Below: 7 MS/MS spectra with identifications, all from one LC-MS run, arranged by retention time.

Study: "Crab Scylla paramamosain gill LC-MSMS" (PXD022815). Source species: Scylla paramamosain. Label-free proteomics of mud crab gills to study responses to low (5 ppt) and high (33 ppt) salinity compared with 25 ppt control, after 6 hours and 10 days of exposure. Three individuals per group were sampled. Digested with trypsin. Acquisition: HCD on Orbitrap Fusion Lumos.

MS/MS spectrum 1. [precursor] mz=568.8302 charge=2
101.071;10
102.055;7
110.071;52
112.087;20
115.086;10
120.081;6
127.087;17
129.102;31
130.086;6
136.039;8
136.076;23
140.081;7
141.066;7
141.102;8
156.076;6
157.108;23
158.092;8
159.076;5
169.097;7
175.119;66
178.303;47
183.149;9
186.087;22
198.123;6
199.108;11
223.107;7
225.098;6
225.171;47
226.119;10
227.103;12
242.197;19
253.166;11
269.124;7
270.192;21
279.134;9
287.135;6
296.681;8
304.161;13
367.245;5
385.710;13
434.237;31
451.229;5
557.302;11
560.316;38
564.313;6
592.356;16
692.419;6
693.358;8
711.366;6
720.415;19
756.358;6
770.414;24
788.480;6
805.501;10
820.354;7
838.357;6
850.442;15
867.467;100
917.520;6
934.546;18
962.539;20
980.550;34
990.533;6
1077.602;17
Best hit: RLPPQQIER [99%]
Calculated mass: 1135.6462 Da; Order taken from the database: P4-Q5
Peaks accounted for:
| m/z | ion |
|---|---|
| 867.467 | y7+ |
| 175.119 | y1+ |
| 560.316 | p-NH3++ |
| 980.550 | y8+ |
| 434.237 | y7++ |
| 770.414 | y6+ |
| 157.108 | y1-H2O+ |
| 270.192 | b2+ |
| 112.087 | R-NH3 immonium |
| 962.539 | b8+ |
| 242.197 | a2+ |
| 720.415 | b6+ |
| 934.546 | a8+ |
| 592.356 | b5+ |
| 850.442 | y7-NH3+ |
| 385.710 | y6++ |
| 304.161 | y2+ |
| 253.166 | b2-NH3+ |
| 101.071 | Q immonium |
| 226.119 | internal-PQ |
| 693.358 | internal-PPQQIE |
| 158.092 | y1-NH3+ |
| 296.681 | b5++ |
| 102.055 | E immonium |
| 564.313 | internal-PPQQI |
| 692.419 | a6+ |
| 287.135 | y2-NH3+ |
| 198.123 | internal-PQ-CO |
| 451.229 | internal-PPQQ |
| 367.245 | b3+ |

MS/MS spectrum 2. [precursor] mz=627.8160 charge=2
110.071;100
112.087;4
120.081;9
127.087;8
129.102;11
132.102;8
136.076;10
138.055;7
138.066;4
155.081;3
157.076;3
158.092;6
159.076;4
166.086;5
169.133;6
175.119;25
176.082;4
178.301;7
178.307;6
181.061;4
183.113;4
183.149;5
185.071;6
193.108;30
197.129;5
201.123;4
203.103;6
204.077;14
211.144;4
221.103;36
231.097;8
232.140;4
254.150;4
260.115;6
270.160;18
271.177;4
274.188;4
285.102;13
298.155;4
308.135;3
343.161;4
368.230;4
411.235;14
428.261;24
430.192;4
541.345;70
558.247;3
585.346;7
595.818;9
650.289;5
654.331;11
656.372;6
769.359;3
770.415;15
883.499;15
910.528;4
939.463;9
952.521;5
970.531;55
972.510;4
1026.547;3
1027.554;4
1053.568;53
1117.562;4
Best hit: HM(ox)SINDLPVGR [99%]
Calculated mass: 1253.6187 Da; Order taken from the database: P8-V9
Peaks accounted for:
| m/z | ion |
|---|---|
| 110.071 | H immonium |
| 541.345 | y5+ |
| 970.531 | y9+ |
| 1053.568 | y10-CH4SO+ |
| 221.103 | b2-CH4SO+ |
| 175.119 | y1+ |
| 428.261 | y4+ |
| 770.415 | y7+ |
| 883.499 | y8+ |
| 411.235 | y4-NH3+ |
| 285.102 | b2+ |
| 595.818 | p-CH4SO++ |
| 656.372 | y6+ |
| 169.133 | internal-PV-CO |
| 158.092 | y1-NH3+ |
| 952.521 | y9-H2O+ |
| 650.289 | b6-CH4SO+ |
| 197.129 | internal-PV |
| 183.149 | internal-LP-CO |
| 112.087 | R-NH3 immonium |
| 232.140 | y2+ |
| 271.177 | y5++ |
| 430.192 | internal-SIND |
| 254.150 | internal-PVG |
| 1117.562 | y10+ |
| 201.123 | internal-SI |
| 211.144 | internal-LP |
| 183.113 | internal-SI-H2O |
| 343.161 | internal-IND |
| 308.135 | b3-CH4SO+ |

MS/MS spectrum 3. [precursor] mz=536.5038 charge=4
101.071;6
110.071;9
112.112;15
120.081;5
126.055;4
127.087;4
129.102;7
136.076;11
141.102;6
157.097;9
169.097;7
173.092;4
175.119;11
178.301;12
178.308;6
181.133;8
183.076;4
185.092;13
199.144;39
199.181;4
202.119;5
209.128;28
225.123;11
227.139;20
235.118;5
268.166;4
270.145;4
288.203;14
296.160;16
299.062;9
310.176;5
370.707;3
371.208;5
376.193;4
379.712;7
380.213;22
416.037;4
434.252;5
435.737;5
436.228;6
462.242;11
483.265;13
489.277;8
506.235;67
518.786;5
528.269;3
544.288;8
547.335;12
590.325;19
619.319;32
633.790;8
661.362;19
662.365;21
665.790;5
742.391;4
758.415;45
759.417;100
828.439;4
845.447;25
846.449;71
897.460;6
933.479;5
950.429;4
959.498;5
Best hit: RSFDIPPPPM(ox)DESNPHYK [90%]
Calculated mass: 2141.9840 Da; Order taken from the database: R1-S2, F3-D4, P8-N14, P15-H16, Y17-K18
Peaks accounted for:
| m/z | ion |
|---|---|
| 506.235 | b4+ |
| 619.319 | b5+ |
| 136.076 | Y immonium |
| 110.071 | H immonium |
| 544.288 | y4+ |
| 633.790 | y11-CH4SO++ |
| 129.102 | y1-H2O+ |
| 665.790 | y11++ |
| 310.176 | y2+ |
| 120.081 | F immonium |
| 950.429 | y16++ |

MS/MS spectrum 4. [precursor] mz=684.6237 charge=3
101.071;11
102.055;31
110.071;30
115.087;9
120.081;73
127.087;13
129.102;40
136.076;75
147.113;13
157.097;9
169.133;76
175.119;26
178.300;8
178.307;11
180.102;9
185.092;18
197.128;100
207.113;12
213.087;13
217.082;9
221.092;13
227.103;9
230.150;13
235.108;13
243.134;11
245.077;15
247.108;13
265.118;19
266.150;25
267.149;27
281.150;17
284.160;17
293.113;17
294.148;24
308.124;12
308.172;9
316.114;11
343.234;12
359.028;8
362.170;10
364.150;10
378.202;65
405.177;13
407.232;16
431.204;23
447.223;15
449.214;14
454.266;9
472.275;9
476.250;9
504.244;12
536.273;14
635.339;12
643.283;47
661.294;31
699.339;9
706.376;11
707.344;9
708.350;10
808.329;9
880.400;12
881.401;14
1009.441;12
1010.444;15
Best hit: EYRPDM(ox)TEDEAYELM(ox)K [99%]
Calculated mass: 2050.8500 Da; Order taken from the database: E1-Y2, P4-D5, T7-A11
Peaks accounted for:
| m/z | ion |
|---|---|
| 136.076 | Y immonium |
| 643.283 | b5-H2O+ |
| 129.102 | y1-H2O+ |
| 661.294 | b5+ |
| 102.055 | a1+ |
| 294.148 | y2+ |
| 431.204 | b3-H2O+ |
| 265.118 | a2+ |
| 293.113 | b2+ |
| 407.232 | y3+ |
| 449.214 | b3+ |
| 536.273 | y4+ |
| 881.401 | y7-H2O+ |
| 147.113 | y1+ |
| 230.150 | y2-CH4SO+ |
| 635.339 | y5-CH4SO+ |
| 343.234 | y3-CH4SO+ |
| 316.114 | internal-DEA |
| 706.376 | y6-CH4SO+ |
| 364.150 | internal-EAY |
| 472.275 | y4-CH4SO+ |
| 699.339 | y5+ |
| 808.329 | b6+ |

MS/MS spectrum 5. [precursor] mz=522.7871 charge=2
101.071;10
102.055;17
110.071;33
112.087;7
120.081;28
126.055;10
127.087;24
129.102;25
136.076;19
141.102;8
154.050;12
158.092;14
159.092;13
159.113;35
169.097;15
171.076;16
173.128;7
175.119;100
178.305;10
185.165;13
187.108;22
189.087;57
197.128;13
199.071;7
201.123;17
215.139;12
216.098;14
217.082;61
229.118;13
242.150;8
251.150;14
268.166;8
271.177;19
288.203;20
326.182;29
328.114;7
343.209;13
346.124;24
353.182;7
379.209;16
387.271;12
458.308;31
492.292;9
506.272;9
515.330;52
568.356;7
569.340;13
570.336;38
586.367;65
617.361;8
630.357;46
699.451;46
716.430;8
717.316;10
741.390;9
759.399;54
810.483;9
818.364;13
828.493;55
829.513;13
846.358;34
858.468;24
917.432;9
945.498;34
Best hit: SEEIQAVLR [99%]
Calculated mass: 1043.5611 Da; Order taken from the database: S1-E2
Peaks accounted for:
| m/z | ion |
|---|---|
| 175.119 | y1+ |
| 586.367 | y5+ |
| 217.082 | b2+ |
| 189.087 | a2+ |
| 828.493 | y7+ |
| 699.451 | y6+ |
| 458.308 | y4+ |
| 346.124 | b3+ |
| 288.203 | y2+ |
| 271.177 | y2-NH3+ |
| 102.055 | E immonium |
| 158.092 | y1-NH3+ |
| 569.340 | y5-NH3+ |
| 387.271 | y3+ |
| 101.071 | Q immonium |
| 810.483 | y7-H2O+ |
| 199.071 | b2-H2O+ |
| 328.114 | b3-H2O+ |
| 112.087 | R-NH3 immonium |

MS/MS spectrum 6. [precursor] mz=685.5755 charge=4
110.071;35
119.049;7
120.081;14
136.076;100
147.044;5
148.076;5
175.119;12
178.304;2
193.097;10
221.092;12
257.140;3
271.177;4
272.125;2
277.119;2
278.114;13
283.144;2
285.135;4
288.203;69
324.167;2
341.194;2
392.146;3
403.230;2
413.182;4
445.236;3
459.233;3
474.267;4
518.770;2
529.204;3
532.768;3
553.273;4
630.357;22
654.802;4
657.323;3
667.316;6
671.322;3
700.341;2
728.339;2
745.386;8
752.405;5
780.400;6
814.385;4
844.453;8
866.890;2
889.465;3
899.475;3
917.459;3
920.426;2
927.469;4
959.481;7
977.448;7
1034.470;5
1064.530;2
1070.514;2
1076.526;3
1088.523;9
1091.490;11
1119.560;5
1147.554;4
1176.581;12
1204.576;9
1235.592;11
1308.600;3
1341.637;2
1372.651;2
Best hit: YGGYFPSRPDNIHFEDVDGVADIR [99%]
Calculated mass: 2738.2725 Da; Order taken from the database: Y1-G2, Y4-F5, P6-I12, G19-V20
Peaks accounted for:
| m/z | ion |
|---|---|
| 136.076 | Y immonium |
| 288.203 | y2+ |
| 110.071 | H immonium |
| 630.357 | y6+ |
| 120.081 | F immonium |
| 278.114 | b3+ |
| 221.092 | b2+ |
| 175.119 | y1+ |
| 1235.592 | y11+ |
| 193.097 | a2+ |
| 1088.523 | y10+ |
| 844.453 | y8+ |
| 745.386 | y7+ |
| 959.481 | y9+ |
| 667.316 | internal-PSRPDN |
| 271.177 | y2-NH3+ |
| 474.267 | y4+ |
| 285.135 | internal-HF |
| 553.273 | internal-PSRPD |
| 529.204 | internal-HFED |
| 392.146 | internal-FED |
| 257.140 | internal-HF-CO |
| 1076.526 | y19++ |
| 403.230 | y3+ |
| 341.194 | internal-PSR |
| 1070.514 | y10-H2O+ |
| 277.119 | internal-FE |
| 1372.651 | y12+ |
| 272.125 | internal-VDG |

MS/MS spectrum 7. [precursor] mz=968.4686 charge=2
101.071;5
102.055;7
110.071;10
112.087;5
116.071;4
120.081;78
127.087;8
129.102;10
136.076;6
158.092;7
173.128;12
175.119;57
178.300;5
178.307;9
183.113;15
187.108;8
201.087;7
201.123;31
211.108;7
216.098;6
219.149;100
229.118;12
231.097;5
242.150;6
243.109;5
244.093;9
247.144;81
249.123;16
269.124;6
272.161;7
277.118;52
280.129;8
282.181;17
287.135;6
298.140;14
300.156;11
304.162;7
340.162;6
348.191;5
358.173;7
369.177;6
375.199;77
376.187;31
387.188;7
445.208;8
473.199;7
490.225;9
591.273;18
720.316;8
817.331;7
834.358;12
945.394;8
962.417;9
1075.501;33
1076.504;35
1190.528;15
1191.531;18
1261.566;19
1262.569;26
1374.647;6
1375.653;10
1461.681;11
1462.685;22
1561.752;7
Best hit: VFEVSLADLQNETDAER [99%]
Calculated mass: 1934.9222 Da; Order taken from the database: V1-F2
Peaks accounted for:
| m/z | ion |
|---|---|
| 219.149 | a2+ |
| 247.144 | b2+ |
| 120.081 | F immonium |
| 375.199 | y3+ |
| 175.119 | y1+ |
| 277.118 | internal-FE |
| 1076.504 | y9+ iso1 |
| 1075.501 | y9+ |
| 201.123 | internal-SL |
| 376.187 | b3+ |
| 1262.569 | y11+ iso1 |
| 1261.566 | y11+ |
| 591.273 | y5+ |
| 1191.531 | y10+ iso1 |
| 249.123 | internal-FE-CO |
| 1190.528 | y10+ |
| 183.113 | internal-SL-H2O |
| 229.118 | internal-EV |
| 834.358 | y7+ |
| 173.128 | internal-SL-CO |
| 1461.681 | y13+ |
| 300.156 | internal-LAD |
| 1375.653 | y12+ iso1 |
| 962.417 | y8+ |
| 490.225 | y4+ |
| 244.093 | internal-NE |
| 945.394 | y8-NH3+ |
| 720.316 | y6+ |
| 187.108 | internal-VS |
| 158.092 | y1-NH3+ |
| 817.331 | y7-NH3+ |
| 211.108 | internal-EV-H2O |
| 304.162 | y2+ |
| 1561.752 | b14+ |
| 272.161 | internal-SLA |
| 387.188 | internal-SLAD |
| 473.199 | y4-NH3+ |
| 201.087 | internal-AE |
| 358.173 | b3-H2O+ |
| 102.055 | E immonium |
| 242.150 | internal-LQ |
| 1374.647 | y12+ |
| 287.135 | y2-NH3+ |
| 216.098 | internal-NE-CO |
| 243.109 | internal-QN |
| 112.087 | R-NH3 immonium |
| 101.071 | Q immonium |
| 231.097 | internal-ET |
| 348.191 | a3+ |